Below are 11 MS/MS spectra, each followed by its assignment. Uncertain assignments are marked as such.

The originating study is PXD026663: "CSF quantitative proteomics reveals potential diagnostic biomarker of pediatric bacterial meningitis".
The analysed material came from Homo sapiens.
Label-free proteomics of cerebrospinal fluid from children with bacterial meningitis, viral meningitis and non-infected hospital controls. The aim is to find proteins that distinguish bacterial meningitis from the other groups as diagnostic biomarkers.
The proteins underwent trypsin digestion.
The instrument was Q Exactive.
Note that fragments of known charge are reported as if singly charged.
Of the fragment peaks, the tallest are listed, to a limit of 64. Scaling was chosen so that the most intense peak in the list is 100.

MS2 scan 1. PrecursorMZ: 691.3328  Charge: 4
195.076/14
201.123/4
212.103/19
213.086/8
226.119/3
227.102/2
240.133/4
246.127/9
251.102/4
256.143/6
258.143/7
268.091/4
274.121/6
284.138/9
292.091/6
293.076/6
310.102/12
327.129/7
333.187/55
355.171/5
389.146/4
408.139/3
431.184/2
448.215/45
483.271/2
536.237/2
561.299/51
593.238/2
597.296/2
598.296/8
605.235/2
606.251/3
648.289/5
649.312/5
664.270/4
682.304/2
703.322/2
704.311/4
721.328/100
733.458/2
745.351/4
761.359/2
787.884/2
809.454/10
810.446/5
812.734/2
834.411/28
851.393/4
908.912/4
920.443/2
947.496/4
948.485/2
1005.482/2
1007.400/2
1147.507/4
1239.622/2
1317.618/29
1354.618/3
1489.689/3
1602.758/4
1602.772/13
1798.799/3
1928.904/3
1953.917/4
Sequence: NPDPWAKNLN(+0.98)EKDYELLC(+57.02)LDGTR
Probability: 0.85
Close rivals: NPDPWAKN(+0.98)LNEKDYELLC(+57.02)LDGTR, probability 0.10
The peaks do not settle the modification site.
Monoisotopic mass: 2761.3017 Da
Assignments for the leading candidate: b2-NH3 at 195.076, b2 at 212.103, int PD at 213.086, int EK-H2O at 240.133, int LC(+57.02)-CO at 246.127, int PW-CO at 256.143, int EK at 258.143, int LC(+57.02) at 274.121, int PW at 284.138, b3-NH3 at 310.102, b3 at 327.129, y3 at 333.187, int C(+57.02)LD at 389.146, int DYE at 408.139, y4-NH3 at 431.184, y4 at 448.215, int PWAK at 483.271, int EKDY at 536.237, y5 at 561.299, b5-NH3 at 593.238, b6-NH3 at 664.270, y6-H2O at 703.322, y6 at 721.328, y20^3 at 812.734, y7 at 834.411, y15^2 at 920.443, y8 at 947.496, y11 at 1354.618, b15-NH3 at 1798.799, b16 at 1928.904, y16 at 1953.917

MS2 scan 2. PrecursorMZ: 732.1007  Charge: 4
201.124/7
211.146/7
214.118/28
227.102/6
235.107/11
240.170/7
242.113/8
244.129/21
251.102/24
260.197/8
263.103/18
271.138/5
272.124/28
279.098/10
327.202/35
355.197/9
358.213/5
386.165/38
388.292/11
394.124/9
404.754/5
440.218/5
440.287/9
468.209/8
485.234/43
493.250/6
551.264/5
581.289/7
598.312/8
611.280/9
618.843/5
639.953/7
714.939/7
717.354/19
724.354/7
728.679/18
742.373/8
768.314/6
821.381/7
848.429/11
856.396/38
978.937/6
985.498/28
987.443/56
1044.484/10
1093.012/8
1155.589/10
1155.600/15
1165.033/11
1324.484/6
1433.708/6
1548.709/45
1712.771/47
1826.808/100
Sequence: N(+0.98)GVNVISGPIFDYDYDGLHDTEDKIK
Probability: 0.90
Close rivals: none in contention
Monoisotopic mass: 2924.3716 Da
Assignments: int IS at 201.124, int PI at 211.146, int VN at 214.118, int FD-CO at 235.107, int SGP at 242.113, a3 at 244.129, int DY-CO at 251.102, y2 at 260.197, int FD at 263.103, int GVN at 271.138, b3 at 272.124, int DY at 279.098, int NVI at 327.202, int ISGP at 355.197, int PIF at 358.213, b4 at 386.165, y3 at 388.292, int DYD at 394.124, b5-NH3 at 468.209, b5 at 485.234, y8^2 at 493.250, b6-NH3 at 581.289, b6 at 598.312, y12^2 at 717.354, b8-H2O at 724.354, y18^3 at 728.679, b8 at 742.373, y7 at 848.429, y14^2 at 856.396, y16-NH3^2 at 978.937, y8 at 985.498, y16^2 at 987.443, y10 at 1155.600, y12 at 1433.708, y13 at 1548.709, y15 at 1826.808

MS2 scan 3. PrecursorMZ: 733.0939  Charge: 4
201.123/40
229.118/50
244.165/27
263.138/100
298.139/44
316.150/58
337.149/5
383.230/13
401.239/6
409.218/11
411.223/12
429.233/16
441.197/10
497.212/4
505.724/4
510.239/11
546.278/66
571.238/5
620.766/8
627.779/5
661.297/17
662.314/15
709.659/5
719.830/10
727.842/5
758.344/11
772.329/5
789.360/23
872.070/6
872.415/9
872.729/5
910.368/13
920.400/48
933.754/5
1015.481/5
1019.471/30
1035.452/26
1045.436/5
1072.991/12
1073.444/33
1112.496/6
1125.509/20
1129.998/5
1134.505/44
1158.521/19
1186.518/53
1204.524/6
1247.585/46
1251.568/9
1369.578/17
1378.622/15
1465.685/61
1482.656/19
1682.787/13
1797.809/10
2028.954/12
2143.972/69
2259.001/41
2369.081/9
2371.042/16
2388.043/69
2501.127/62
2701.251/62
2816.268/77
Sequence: IDSLLEN(+0.98)DRQQTHMLDVMQDHFSR
Probability: 0.75
Close rivals: IDSLLENDRQ(+0.98)QTHMLDVMQDHFSR, probability 0.10; IDSLLENDRQQ(+0.98)THMLDVMQDHFSR, probability 0.10
The peaks do not settle the modification site.
Assignments for the leading candidate: a2 at 201.123, b2 at 229.118, b3-H2O at 298.139, b3 at 316.150, a4 at 401.239, y3 at 409.218, b4-H2O at 411.223, b4 at 429.233, y8^2 at 510.239, y4 at 546.278, y5 at 661.297, y12^2 at 758.344, y6-NH3 at 772.329, y6 at 789.360, y21^3 at 872.070, y7 at 920.400, y8 at 1019.471, y18^2 at 1129.998, y9 at 1134.505, y10 at 1247.585, y11 at 1378.622, b14 at 1682.787, y16 at 2028.954, y17 at 2143.972, y18 at 2259.001, y19 at 2388.043, y20 at 2501.127, y22 at 2701.251, y23 at 2816.268

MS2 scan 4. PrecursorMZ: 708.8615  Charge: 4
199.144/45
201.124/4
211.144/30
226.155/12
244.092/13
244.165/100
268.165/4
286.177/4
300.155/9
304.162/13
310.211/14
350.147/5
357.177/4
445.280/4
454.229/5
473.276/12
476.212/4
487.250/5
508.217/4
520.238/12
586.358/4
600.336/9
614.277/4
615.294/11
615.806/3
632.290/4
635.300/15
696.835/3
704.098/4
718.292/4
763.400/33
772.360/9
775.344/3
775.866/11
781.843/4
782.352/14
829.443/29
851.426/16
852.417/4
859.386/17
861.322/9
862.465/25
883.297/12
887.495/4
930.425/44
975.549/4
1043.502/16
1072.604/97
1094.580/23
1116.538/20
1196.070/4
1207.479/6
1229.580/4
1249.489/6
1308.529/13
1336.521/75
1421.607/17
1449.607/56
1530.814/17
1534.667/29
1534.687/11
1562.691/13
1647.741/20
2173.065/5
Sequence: VVSMDENFHPLNELIPLVYIQDPK, carrying a sodium ion in place of a proton (+21.982 Da) at an undetermined site
Probability: 0.90
Close rivals: none in contention
Assignments: b2 at 199.144, y2-H2O at 226.155, y2 at 244.165, b3-H2O at 268.165, b3 at 286.177, int PLV at 310.211, int IQD at 357.177, int IQDP at 454.229, int PLVY at 473.276, int PLNE(+21.98) at 476.212, y4 at 487.250, int YIQD at 520.238, int PLVYI at 586.358, y5 at 600.336, b11^2 at 635.300, y6 at 763.400, y7 at 862.465, y15^2 at 887.495, y8 at 975.549, y9 at 1072.604, b13 at 1534.667, b14 at 1647.741

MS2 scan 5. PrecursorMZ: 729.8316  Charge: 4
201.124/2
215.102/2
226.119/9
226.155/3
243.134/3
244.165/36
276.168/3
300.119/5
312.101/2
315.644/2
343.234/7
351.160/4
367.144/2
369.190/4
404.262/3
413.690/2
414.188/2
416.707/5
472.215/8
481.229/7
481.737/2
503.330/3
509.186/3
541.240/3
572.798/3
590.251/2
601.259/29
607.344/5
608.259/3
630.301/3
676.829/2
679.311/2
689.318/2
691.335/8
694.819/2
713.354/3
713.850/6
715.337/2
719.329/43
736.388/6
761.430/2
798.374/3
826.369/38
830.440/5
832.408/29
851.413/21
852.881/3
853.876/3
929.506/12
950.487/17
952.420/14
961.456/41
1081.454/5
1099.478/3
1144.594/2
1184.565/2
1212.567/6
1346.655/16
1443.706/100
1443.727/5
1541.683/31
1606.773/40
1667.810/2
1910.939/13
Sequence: ERADEPQWSLYPSDSQVS(+79.97)EEVKTR
Probability: 0.95
Close rivals: none in contention
Monoisotopic mass: 2915.2975 Da
Assignments: int SL at 201.124, int PQ at 226.119, y2 at 276.168, int PSD at 300.119, y3 at 404.262, b7^2 at 413.690, b4 at 472.215, y4 at 503.330, b9-H2O^2 at 541.240, y10-H3PO4^2 at 572.798, b5 at 601.259, y11^2 at 679.311, a7 at 798.374, b7 at 826.369, y7-H3PO4 at 830.440, y14^2 at 852.881, y8-H3PO4 at 929.506, b9 at 1099.478, y10-H3PO4 at 1144.594, a10 at 1184.565, b10 at 1212.567, y12-H3PO4 at 1346.655, y13-H3PO4 at 1443.706, y13 at 1541.683, y14-H3PO4 at 1606.773

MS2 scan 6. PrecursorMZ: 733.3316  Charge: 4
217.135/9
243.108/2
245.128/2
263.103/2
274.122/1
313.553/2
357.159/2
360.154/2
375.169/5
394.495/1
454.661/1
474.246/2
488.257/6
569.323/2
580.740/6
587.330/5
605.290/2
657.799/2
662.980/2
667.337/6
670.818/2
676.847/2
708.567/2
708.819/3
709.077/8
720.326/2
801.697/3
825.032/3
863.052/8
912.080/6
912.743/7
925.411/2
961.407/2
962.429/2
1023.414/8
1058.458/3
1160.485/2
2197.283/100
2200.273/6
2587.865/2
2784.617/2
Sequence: VPFDAATLH(+57.02)TSTAMAAQHGMDDDGTGQK
Probability: 0.30
Close rivals: other, probability 0.70
Assignments: y11^2 at 580.740, y6 at 605.290, y27^4 at 708.567, y27^4 13C at 708.819, y27^4 13C2 at 709.077, y7 at 720.326, y25^3 at 863.052, y26^3 at 912.080, y19^2 at 961.407, y10 at 1023.414, y20^2 at 1058.458, y11 at 1160.485

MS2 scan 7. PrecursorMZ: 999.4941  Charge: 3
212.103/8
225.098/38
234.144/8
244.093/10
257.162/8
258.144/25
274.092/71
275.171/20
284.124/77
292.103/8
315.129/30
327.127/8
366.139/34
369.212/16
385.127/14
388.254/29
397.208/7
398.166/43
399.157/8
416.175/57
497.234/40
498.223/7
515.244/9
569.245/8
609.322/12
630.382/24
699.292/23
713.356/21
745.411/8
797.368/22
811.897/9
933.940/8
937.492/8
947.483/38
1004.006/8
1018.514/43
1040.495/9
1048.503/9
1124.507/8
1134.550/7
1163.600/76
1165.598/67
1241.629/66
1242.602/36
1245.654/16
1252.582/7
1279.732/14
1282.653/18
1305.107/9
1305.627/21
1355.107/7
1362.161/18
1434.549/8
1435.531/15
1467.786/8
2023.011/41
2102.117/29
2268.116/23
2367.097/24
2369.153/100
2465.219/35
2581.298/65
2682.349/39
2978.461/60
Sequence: ADQTVLTEDEKKELENLAAMDLELQK and a sodium ion in place of a proton (+21.982 Da), position not fixed by the fragments
Probability: 0.90
Close rivals: none in contention
Assignments: int DQ at 244.093, y2-H2O at 257.162, y2-NH3 at 258.144, y2 at 275.171, b3 at 315.129, y3 at 388.254, b4-H2O at 398.166, b4-NH3 at 399.157, b4 at 416.175, b5-H2O at 497.234, b5-NH3 at 498.223, b5 at 515.244, y5 at 630.382, y6 at 745.411, b14^2 at 811.897, y8 at 947.483, y9 at 1018.514, y19^2 at 1134.550, y21^2 at 1241.629, y11 at 1245.654, b11 at 1252.582, y22-NH3^2 at 1282.653, b23^2 at 1305.107, y19 at 2268.116, b21 at 2367.097, y20 at 2369.153, y21-NH3 at 2465.219, y22 at 2581.298, y23 at 2682.349

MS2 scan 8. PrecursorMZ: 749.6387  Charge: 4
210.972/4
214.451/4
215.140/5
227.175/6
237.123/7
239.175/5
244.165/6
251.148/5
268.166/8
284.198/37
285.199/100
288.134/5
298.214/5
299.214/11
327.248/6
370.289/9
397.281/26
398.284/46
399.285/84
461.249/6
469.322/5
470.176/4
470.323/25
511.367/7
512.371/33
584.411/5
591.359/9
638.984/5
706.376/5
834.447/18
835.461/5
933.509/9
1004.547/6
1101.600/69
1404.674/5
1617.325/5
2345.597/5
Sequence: TPEC(+57.02)PSHTQPLGVYLLTPAVQDLW(+3.99)LR
Probability: 0.40
Close rivals: other, probability 0.60
Assignments: int PLG at 268.166, y3-NH3 at 461.249, y4 at 591.359, y5 at 706.376, y6 at 834.447, y7 at 933.509, y8 at 1004.547, y9 at 1101.600

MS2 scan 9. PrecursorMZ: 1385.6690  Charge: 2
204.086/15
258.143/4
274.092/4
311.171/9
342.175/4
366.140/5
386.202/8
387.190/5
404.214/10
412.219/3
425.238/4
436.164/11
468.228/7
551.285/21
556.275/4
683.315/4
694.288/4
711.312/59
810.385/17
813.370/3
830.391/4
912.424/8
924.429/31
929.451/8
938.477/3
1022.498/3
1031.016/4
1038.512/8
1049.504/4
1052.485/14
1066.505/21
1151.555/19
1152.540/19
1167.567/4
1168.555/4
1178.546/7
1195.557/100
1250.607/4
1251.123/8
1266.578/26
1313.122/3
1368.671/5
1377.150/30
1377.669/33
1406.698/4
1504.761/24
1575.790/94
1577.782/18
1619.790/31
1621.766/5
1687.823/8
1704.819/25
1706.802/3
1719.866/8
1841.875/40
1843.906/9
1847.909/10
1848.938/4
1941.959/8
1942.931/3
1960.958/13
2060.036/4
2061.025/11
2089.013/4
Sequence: C(+39.99)KPVNTFVHEPLVDVQNVC(+57.02)FQEK
Probability: 0.70
Close rivals: other, probability 0.30
Assignments: y2-H2O at 258.143, int PVN at 311.171, int VQN at 342.175, y3-H2O at 386.202, y3-NH3 at 387.190, y3 at 404.214, int PVNT at 412.219, int PLVD at 425.238, int C(+57.02)FQ at 436.164, b4 at 468.228, y4 at 551.285, b6 at 683.315, y5-NH3 at 694.288, y5 at 711.312, y6 at 810.385, b7-NH3 at 813.370, b7 at 830.391, b8-NH3 at 912.424, y7 at 924.429, b8 at 929.451, a9 at 1038.512, b9-NH3 at 1049.504, y8 at 1052.485, b9 at 1066.505, y9 at 1151.555, a10 at 1167.567, b10-NH3 at 1178.546, b10 at 1195.557, y10 at 1266.578, parent-NH3^2 at 1377.150, b13 at 1504.761, y13 at 1575.790, b14 at 1619.790, y14-NH3 at 1687.823, y14 at 1704.819, y15 at 1841.875, b17-H2O at 1942.931, b17 at 1960.958, b18 at 2060.036

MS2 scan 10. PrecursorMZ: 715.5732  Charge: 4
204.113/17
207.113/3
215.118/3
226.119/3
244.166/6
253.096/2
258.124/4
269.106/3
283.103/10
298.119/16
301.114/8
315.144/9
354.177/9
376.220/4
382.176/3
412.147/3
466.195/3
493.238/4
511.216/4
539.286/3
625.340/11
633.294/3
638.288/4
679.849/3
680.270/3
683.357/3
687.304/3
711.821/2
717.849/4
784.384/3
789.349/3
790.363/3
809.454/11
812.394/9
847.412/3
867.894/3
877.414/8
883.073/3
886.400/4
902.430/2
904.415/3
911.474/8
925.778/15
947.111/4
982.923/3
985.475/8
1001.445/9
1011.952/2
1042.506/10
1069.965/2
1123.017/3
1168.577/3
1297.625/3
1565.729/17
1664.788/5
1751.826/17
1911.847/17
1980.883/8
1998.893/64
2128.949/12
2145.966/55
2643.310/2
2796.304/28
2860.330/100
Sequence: WQEGNVFSC(+57.02)SVMHEALHNH(+57.02)YTQK
Probability: 0.70
Close rivals: other, probability 0.30
Assignments: int MH at 269.106, int EGN-H2O at 283.103, b2-NH3 at 298.119, int EGN at 301.114, b2 at 315.144, y3 at 376.220, y4 at 539.286, y11^2 at 717.849, y6 at 847.412, y14-NH3^2 at 867.894, y18^2 at 1123.017, y9 at 1168.577, y10 at 1297.625, y12 at 1565.729, y13 at 1664.788, y14 at 1751.826, y15 at 1911.847, y16-H2O at 1980.883, y16 at 1998.893, y17-NH3 at 2128.949, y17 at 2145.966

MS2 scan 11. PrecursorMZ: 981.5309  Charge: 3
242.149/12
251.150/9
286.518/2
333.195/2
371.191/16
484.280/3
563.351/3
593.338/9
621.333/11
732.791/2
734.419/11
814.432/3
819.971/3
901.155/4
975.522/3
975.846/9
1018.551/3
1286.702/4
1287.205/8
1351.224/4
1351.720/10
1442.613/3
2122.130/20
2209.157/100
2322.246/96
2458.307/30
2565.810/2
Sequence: LQELHLSSN(-17.03)GLESLSPEFLRPVPQLR
Probability: 0.35
Close rivals: other, probability 0.65
Assignments: b2 at 242.149, int LH at 251.150, b3 at 371.191, b4 at 484.280, y9^2 at 563.351, a5 at 593.338, b5 at 621.333, b6 at 734.419, y14^2 at 819.971, y24^3 at 901.155, parent-H2O^3 at 975.522, parent-NH3^3 at 975.846, y23^2 at 1286.702, y23^2 13C at 1287.205, y24^2 at 1351.224, y24^2 13C at 1351.720, y19 at 2122.130, y20 at 2209.157, y21 at 2322.246